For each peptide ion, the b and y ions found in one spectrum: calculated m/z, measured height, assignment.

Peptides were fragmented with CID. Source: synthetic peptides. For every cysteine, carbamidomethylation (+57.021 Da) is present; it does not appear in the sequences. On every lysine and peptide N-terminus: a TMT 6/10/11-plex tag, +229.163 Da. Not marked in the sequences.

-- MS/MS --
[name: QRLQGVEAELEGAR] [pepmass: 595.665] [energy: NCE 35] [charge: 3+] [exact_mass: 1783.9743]
#m/z,rel. int.,label
1271.659,10,y12+
1158.575,10,y11+
1040.605,10,b7+
1030.516,50,y10+
973.495,30,y9+
911.562,10,b6+
874.427,160,y8+
812.494,20,b5+
805.939,330,b13++
770.420,220,b12++
755.473,10,b4+
745.384,220,y7+
741.909,999,b11++
714.384,20,y13++
677.388,170,b10++
674.347,110,y6+
627.414,20,b3+
620.846,819,b9++
579.791,80,y11++
556.325,130,b8++
545.304,350,y5+
520.806,539,b7++
515.762,20,y10++
514.330,20,b2+
456.285,100,b6++
432.220,110,y4+
406.751,90,b5++
378.240,60,b4++
358.229,30,b1+
314.211,10,b3++
303.178,360,y3+
257.669,60,b2++
175.119,60,y1+

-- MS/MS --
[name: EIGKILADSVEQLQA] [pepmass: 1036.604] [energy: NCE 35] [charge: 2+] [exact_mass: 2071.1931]
#m/z,rel. int.,label
1855.094,20,b13+
1742.010,30,b12+
1713.995,10,y14+
1613.951,50,b11+
1600.911,20,y13+
1484.909,60,b10+
1385.840,40,b9+
1298.808,160,b8+
1183.781,70,b7+
1112.744,90,b6+
1073.547,10,y10+
999.660,70,b5+
992.080,949,b14++
960.463,20,y9+
928.051,729,b13++
889.426,20,y8+
886.576,80,b4+
871.509,999,b12++
857.501,140,y14++
807.479,140,b11++
800.959,30,y13++
774.399,10,y7+
742.958,90,b10++
693.424,70,b9++
649.908,340,b8++
592.394,40,b7++
588.299,10,y5+
472.297,10,b2+
459.256,10,y4+
359.213,20,b1+

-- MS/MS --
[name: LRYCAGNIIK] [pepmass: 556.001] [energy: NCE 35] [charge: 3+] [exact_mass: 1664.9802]
#m/z,rel. int.,label
1290.719,40,b9+
1177.635,50,b8+
1167.639,10,y8+
1064.551,120,b7+
1004.576,10,y7+
950.508,40,b6+
893.486,10,b5+
844.545,20,y6+
773.508,90,y5+
716.487,60,y4+
662.419,70,b3+
645.863,180,b9++
602.444,190,y3+
589.321,569,b8++
584.323,10,y8++
532.779,829,b7++
502.792,20,y7++
499.355,40,b2+
489.360,999,y2+
475.758,110,b6++
447.247,60,b5++
411.728,60,b4++
376.276,689,y1+
358.747,20,y4++
343.254,20,b1+
331.713,30,b3++
250.181,40,b2++
245.184,10,y2++

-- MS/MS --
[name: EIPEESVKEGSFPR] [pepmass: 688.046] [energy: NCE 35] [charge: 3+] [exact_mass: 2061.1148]
#m/z,rel. int.,label
1590.833,15,y12+
1049.594,31,y7+
1013.535,31,b7+
944.509,169,b13++
914.467,46,b6+
895.982,353,b12++
852.462,400,y13++
827.435,200,b5+
822.448,154,b11++
795.920,999,y12++
778.932,61,b10++
750.422,369,b9++
747.393,31,y11++
698.392,184,b4+
692.336,46,y6+
682.872,154,y10++
618.351,692,y9++
574.835,77,y8++
569.350,31,b3+
563.294,430,y5+
525.301,108,y7++
506.272,15,y4+
472.297,476,b2+
419.240,31,y3+
359.213,415,b1+
272.172,61,y2+

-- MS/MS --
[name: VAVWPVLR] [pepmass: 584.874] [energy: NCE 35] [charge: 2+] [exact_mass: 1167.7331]
#m/z,rel. int.,label
994.629,320,b7+
881.545,440,b6+
840.509,999,y7+
782.476,30,b5+
769.472,320,y6+
685.423,769,b4+
670.404,420,y5+
499.344,659,b3+
484.324,270,y4+
400.276,430,b2+
387.271,10,y3+
329.239,500,b1+
288.203,40,y2+
175.119,170,y1+

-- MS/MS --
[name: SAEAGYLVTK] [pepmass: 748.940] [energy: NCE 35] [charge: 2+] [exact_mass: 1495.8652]
#m/z,rel. int.,label
1180.677,210,y9+
1121.604,200,b9+
1109.640,180,y8+
1020.556,749,b8+
980.598,889,y7+
921.488,689,b7+
909.561,869,y6+
852.539,330,y5+
808.404,859,b6+
689.476,879,y4+
645.341,440,b5+
590.842,40,y9++
588.319,589,b4+
576.392,809,y3+
517.282,999,b3+
490.803,10,y7++
477.323,989,y2+
455.284,20,y6++
426.773,20,y5++
388.239,270,b2+
376.276,490,y1+
317.202,320,b1+

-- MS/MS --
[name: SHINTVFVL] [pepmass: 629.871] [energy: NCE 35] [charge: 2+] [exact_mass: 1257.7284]
#m/z,rel. int.,label
1028.573,30,b7+
881.504,130,b6+
782.436,20,b5+
681.388,10,b4+
567.345,20,b3+
564.324,639,b8++
514.790,999,b7++
471.774,10,y8++
441.256,280,b6++
391.722,50,b5++
378.239,20,y3+
341.198,10,b4++

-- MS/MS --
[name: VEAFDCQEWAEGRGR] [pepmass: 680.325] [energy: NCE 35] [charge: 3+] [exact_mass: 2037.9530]
#m/z,rel. int.,label
1594.704,20,b11+
1208.546,100,b8+
1079.503,30,b7+
951.444,50,b6+
932.928,70,b14++
904.417,50,b13++
855.868,130,y14++
831.422,40,y7+
791.414,699,b5+
755.828,20,y12++
645.343,30,y6+
624.781,999,y10++
574.306,20,y5+
544.765,20,y9++
529.318,200,b3+
480.736,10,y8++
458.281,100,b2+
445.263,50,y4+
416.215,190,y7++
329.239,50,b1+
232.140,20,y2+
223.135,70,y4++

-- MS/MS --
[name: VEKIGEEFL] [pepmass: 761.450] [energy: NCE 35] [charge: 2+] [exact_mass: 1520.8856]
#m/z,rel. int.,label
1243.730,20,b7+
1193.661,60,y8+
1114.687,20,b6+
1064.619,60,y7+
928.623,10,b4+
815.539,30,b3+
707.361,40,y6+
695.903,999,b8++
622.369,629,b7++
597.334,20,y8++
557.847,290,b6++
493.326,50,b5++
464.815,70,b4++
458.281,60,b2+
408.213,60,y3+
329.239,40,b1+

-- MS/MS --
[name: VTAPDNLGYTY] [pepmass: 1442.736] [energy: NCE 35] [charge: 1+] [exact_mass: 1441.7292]
#m/z,rel. int.,label
1261.663,979,b10+
1160.615,999,b9+
1114.505,210,y10+
1013.457,150,y9+
997.552,450,b8+
942.420,460,y8+
940.530,609,b7+
827.446,370,b6+
730.341,30,y6+
713.403,919,b5+
616.298,20,y5+
598.376,20,b4+
501.323,340,b3+
430.286,90,b2+

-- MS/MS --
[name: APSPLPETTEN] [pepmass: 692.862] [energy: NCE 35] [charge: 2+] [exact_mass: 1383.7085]
#m/z,rel. int.,label
1252.662,105,b10+
1123.620,579,b9+
1084.516,368,y10+
1022.572,526,b8+
921.524,631,b7+
900.431,789,y8+
695.429,579,b5+
593.241,53,y5+
582.345,105,b4+
485.292,999,b3+
464.199,421,y4+
363.151,210,y3+
301.207,631,b1+
262.103,158,y2+